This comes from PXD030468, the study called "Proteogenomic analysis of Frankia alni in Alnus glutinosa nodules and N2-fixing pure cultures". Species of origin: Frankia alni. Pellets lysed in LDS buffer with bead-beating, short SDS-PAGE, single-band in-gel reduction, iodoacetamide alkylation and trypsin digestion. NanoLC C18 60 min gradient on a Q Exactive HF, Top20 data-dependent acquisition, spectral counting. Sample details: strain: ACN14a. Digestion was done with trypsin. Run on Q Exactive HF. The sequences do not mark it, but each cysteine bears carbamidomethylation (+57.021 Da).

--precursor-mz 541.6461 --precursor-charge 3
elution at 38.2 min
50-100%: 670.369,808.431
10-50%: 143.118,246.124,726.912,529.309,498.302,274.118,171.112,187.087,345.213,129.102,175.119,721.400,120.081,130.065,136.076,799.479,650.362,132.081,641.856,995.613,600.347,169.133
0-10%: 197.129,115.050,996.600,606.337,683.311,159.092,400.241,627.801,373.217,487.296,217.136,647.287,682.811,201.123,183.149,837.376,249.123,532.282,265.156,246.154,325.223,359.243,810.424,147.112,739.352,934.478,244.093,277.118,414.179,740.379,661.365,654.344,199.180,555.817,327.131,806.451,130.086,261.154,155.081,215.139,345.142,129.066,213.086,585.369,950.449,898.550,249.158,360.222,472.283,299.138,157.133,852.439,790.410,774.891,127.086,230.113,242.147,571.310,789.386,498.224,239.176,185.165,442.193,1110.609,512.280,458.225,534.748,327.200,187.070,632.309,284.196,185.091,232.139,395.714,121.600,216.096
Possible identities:
- GLIGATDPVKAAPGSLR, 0.99
Mods: none
Formula: C71H123N21O22
Precursor mass error: +0.8 ppm
Explained intensity: 45%
Backbone bonds with an ion: 11 of 16
Protein's organism: Frankia alni
Annotated peaks: 670.369 = y14^2, 143.118 = a2, 726.912 = y15^2, 529.309 = y5, 498.302 = y10^2, 171.112 = b2, 175.119 = y1, 799.479 = y8, 641.856 = y13^2, 995.613 = y10, 600.347 = y6, 169.133 = internal-PV-CO, 197.129 = internal-PV, 606.337 = y12^2, 400.241 = y8^2, 201.123 = internal-SL, 265.156 = y5^2, 325.223 = internal-PVK, 661.365 = y14-H2O^2, 555.817 = y11^2, 806.451 = b9-H2O, 155.081 = internal-PG, 345.142 = internal-GATD, 129.066 = internal-GA, 213.086 = internal-DP, 898.550 = y9, 127.086 = internal-PG-CO, 230.113 = internal-GAT, 1110.609 = y11, 512.280 = y5-NH3, 284.196 = b3, 185.091 = internal-DP-CO